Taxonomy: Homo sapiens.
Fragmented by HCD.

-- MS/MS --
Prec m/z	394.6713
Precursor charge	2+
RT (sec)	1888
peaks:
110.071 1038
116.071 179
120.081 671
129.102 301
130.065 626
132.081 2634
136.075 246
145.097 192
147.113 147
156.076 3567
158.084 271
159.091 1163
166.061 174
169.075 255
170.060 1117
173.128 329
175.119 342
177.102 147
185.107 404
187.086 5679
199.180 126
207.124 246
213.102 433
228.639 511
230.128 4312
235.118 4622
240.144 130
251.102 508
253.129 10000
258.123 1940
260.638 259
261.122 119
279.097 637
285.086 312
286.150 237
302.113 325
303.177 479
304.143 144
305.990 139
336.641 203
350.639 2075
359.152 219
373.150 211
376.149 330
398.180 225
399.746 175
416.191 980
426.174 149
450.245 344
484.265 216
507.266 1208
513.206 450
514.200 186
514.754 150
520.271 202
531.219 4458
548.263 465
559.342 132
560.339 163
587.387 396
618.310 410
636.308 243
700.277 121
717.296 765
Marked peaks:
| m/z | ion |
|---|---|
| 156.076 | y1 +H |
| 253.129 | y2 +P |
| 416.191 | y3 +Y |
| 531.219 | y4 +D |
| 717.296 | y5 +W |
| 359.152 | y5++ |
| 258.123 | b2 +AW |
| 373.150 | b3 +D |
| 235.118 | y2-H2O |
| 398.180 | y3-H2O |
| 513.206 | y4-H2O |
| 230.128 | a2 |
| 251.102 | internal DY-CO |
| 261.122 | internal YP |
| 279.097 | internal DY |
| 302.113 | internal WD |
| 376.149 | internal DYP |
| 110.071 | immonium H |
| 136.075 | immonium Y |
| 159.091 | immonium W |
Leading candidate: AWDYPH
Match confidence: high, 98%
Calculated monoisotopic mass: 787.3289 Da
Bonds covered: 5 of 5
Order taken from the database: none